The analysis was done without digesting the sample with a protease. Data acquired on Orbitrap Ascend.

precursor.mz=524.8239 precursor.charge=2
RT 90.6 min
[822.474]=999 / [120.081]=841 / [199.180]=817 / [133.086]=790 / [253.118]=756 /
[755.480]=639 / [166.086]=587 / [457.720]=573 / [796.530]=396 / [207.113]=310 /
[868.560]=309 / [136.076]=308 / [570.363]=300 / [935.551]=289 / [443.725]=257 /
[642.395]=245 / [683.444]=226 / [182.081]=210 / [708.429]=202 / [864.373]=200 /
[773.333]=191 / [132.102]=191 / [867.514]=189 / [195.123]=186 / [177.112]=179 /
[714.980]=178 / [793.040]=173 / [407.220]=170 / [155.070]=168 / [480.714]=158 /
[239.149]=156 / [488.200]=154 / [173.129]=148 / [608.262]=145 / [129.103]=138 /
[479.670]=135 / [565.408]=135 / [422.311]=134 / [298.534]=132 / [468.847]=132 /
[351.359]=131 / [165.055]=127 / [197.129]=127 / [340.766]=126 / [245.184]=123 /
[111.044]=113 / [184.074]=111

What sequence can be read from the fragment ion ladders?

At charge 2+, a precursor m/z of 524.8239 gives a neutral mass of 1047.633 Da.

y series from the C-terminal end, starting value H2O + H+ (19.018):
y1 166.086: +147.068 = F
y2 253.118: +87.032 = S
y? 708.429: +455.311 = a gap of unknown composition
y? 822.474: +114.045 = N
y? 935.551: +113.077 = L/I
How far from the last y ion to MH+? 113.09 = L/I

b series (read from the N-terminus; start 1.007, a proton):
b? 570.363: +569.356 = a gap of unknown composition
b? 683.444: +113.081 = L/I
b? 796.530: +113.086 = L/I
Subtracting water and the last b ion from MH+: 234.10 = possibly A + Y, or F + S, or H + P

b 570.363 plus y 708.429 differs from the neutral mass plus two protons by 229.14 = possibly K + T

Result: LLN{229.14}LLSF, incomplete where a mass is shown. L is written for L/I.

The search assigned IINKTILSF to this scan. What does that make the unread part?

KT weighs 229.143, for the gap of 229.14.
Total: 1047.633 Da calculated, 1047.633 Da from the precursor.

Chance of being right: 99%
Labelled peaks:
ion	m/z
immonium F	120.08
y1	166.09
a2	199.18
y2	253.12
b5	570.36
b6	683.44
y6	708.43
b7	796.53
y7	822.47
y8	935.55